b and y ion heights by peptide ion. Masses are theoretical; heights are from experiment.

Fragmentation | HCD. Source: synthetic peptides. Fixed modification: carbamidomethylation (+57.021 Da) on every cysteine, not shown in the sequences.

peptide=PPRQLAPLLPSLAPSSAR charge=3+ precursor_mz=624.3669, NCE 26
443.243 → 999 = y9²⁺
885.479 → 949 = y9
493.811 → 629 = b9²⁺
986.615 → 579 = b9
437.269 → 529 = b8²⁺
517.273 → 390 = y5
873.531 → 250 = b8
588.310 → 220 = y6
380.727 → 150 = b7²⁺
663.394 → 140 = b6
788.426 → 140 = y8
701.394 → 110 = y7
499.785 → 90 = y10²⁺
585.853 → 80 = b11²⁺
677.914 → 80 = b13²⁺
332.200 → 60 = b6²⁺
642.395 → 50 = b12²⁺
542.337 → 40 = b10²⁺
604.854 → 40 = y12²⁺
259.140 → 30 = y5²⁺
998.563 → 30 = y10
351.201 → 20 = y7²⁺
592.357 → 20 = b5
420.220 → 10 = y4

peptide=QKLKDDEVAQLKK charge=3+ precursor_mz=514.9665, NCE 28
587.388 → 999 = y5
643.869 → 589 = y11²⁺
147.113 → 420 = y1
516.350 → 310 = y4
686.456 → 260 = y6
514.275 → 220 = b9²⁺
294.197 → 210 = y5²⁺
343.732 → 180 = y6²⁺
465.766 → 170 = y8²⁺
275.208 → 150 = y2
388.292 → 140 = y3
707.917 → 130 = y12²⁺
408.253 → 110 = y7²⁺
523.280 → 110 = y9²⁺
698.893 → 90 = b12²⁺
815.499 → 90 = y7
498.340 → 80 = b4
478.756 → 70 = b8²⁺
429.222 → 60 = b7²⁺
364.701 → 40 = b6²⁺
857.436 → 40 = b7
930.525 → 40 = y8
1045.552 → 40 = y9
370.245 → 30 = b3
728.394 → 20 = b6

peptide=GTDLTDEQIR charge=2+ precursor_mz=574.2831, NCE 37
761.379 → 999 = y6
545.304 → 559 = y4
660.331 → 500 = y5
874.463 → 260 = y7
989.490 → 260 = y8
274.103 → 250 = b3
175.119 → 240 = y1
416.262 → 170 = y3
159.076 → 140 = b2
288.203 → 80 = y2
387.187 → 20 = b4
488.235 → 10 = b5

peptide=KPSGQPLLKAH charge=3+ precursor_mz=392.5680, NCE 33
156.077 → 999 = y1
498.267 → 839 = b5
227.114 → 609 = y2
468.293 → 509 = y4
678.430 → 400 = y6
355.209 → 380 = y3
581.377 → 170 = y5
339.719 → 160 = y6²⁺
157.097 → 150 = b3²⁺
226.155 → 130 = b2
370.208 → 80 = b4
524.301 → 70 = y10²⁺
708.404 → 60 = b7
950.542 → 60 = y9
249.637 → 40 = b5²⁺
863.510 → 40 = y8
298.164 → 30 = b6²⁺
475.775 → 30 = y9²⁺
234.650 → 20 = y4²⁺
595.320 → 20 = b6
821.488 → 20 = b8

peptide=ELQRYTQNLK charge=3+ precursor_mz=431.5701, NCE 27
461.759 → 999 = y7²⁺
525.788 → 879 = y8²⁺
502.298 → 380 = y4
603.346 → 310 = y5
374.240 → 200 = y3
147.113 → 170 = y1
582.330 → 130 = y9²⁺
260.197 → 100 = y2
766.409 → 100 = y6
243.134 → 10 = b2

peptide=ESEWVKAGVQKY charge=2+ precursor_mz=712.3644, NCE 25
793.457 → 999 = y7
310.176 → 839 = y2
892.525 → 649 = y8
1114.553 → 619 = b10
346.124 → 549 = b3
647.843 → 539 = y11²⁺
532.204 → 460 = b4
665.362 → 440 = y6
539.806 → 410 = y9²⁺
1078.604 → 410 = y9
604.327 → 380 = y10²⁺
621.828 → 380 = b11²⁺
986.494 → 350 = b9
594.325 → 280 = y5
830.404 → 240 = b7
438.235 → 220 = y3
217.082 → 160 = b2
887.426 → 100 = b8
182.081 → 80 = y1
1207.647 → 80 = y10
537.303 → 50 = y4
759.367 → 50 = b6
557.780 → 40 = b10²⁺
1242.648 → 40 = b11

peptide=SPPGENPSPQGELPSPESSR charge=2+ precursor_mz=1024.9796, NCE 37
1467.707 → 999 = y14
759.363 → 949 = y7
1283.623 → 929 = y12
872.447 → 460 = y8
185.092 → 430 = b2
981.464 → 430 = y19²⁺
575.278 → 330 = y5
1864.867 → 330 = y18
1058.511 → 300 = y10
1370.655 → 240 = y13
582.252 → 220 = b6
1581.750 → 220 = y15
349.183 → 200 = y3
468.209 → 130 = b5
642.315 → 120 = y12²⁺
662.310 → 110 = y6
175.119 → 90 = y1
679.305 → 90 = b7
1186.570 → 90 = y11
282.145 → 80 = b3
766.337 → 80 = b8
1001.490 → 80 = y9
932.937 → 70 = y18²⁺
262.151 → 40 = y2
339.166 → 40 = b4
734.357 → 30 = y14²⁺
685.831 → 20 = y13²⁺

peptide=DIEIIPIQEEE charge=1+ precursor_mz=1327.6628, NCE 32
358.161 → 999 = b3
744.341 → 410 = y6
471.245 → 330 = b4
229.118 → 280 = b2
534.204 → 130 = y4
148.060 → 40 = y1
857.425 → 40 = y7
277.103 → 30 = y2
584.329 → 30 = b5

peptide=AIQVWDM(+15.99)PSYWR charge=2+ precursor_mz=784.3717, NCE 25
1156.488 → 999 = y8
313.187 → 889 = b3
708.346 → 519 = y5
1255.556 → 480 = y9
970.409 → 460 = y7
412.255 → 340 = b4
692.311 → 230 = y10²⁺
855.382 → 220 = y6
185.128 → 190 = b2
361.198 → 110 = y2
1383.615 → 110 = y10
578.748 → 80 = y8²⁺
598.335 → 80 = b5
860.397 → 80 = b7
175.119 → 60 = y1
524.262 → 60 = y3
628.282 → 40 = y9²⁺
713.362 → 40 = b6
611.294 → 30 = y4
748.853 → 20 = y11²⁺
1207.545 → 10 = b10

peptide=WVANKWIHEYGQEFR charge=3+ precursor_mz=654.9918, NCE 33
1065.475 → 999 = y8
799.373 → 809 = y6
839.410 → 789 = y13²⁺
928.416 → 789 = y7
322.187 → 460 = y2
636.310 → 460 = y5
1178.559 → 460 = y9
533.241 → 390 = y8²⁺
286.155 → 260 = b2
888.944 → 260 = y14²⁺
1364.638 → 240 = y10
175.119 → 190 = y1
746.870 → 180 = y11²⁺
226.119 → 160 = y3²⁺
803.892 → 150 = y12²⁺
682.823 → 120 = y10²⁺
451.230 → 100 = y3
894.928 → 100 = b14²⁺
518.280 → 80 = b8²⁺
599.330 → 80 = b5
589.783 → 70 = y9²⁺
579.289 → 60 = y4
785.409 → 60 = b6
357.192 → 50 = b3
898.493 → 50 = b7
582.801 → 40 = b9²⁺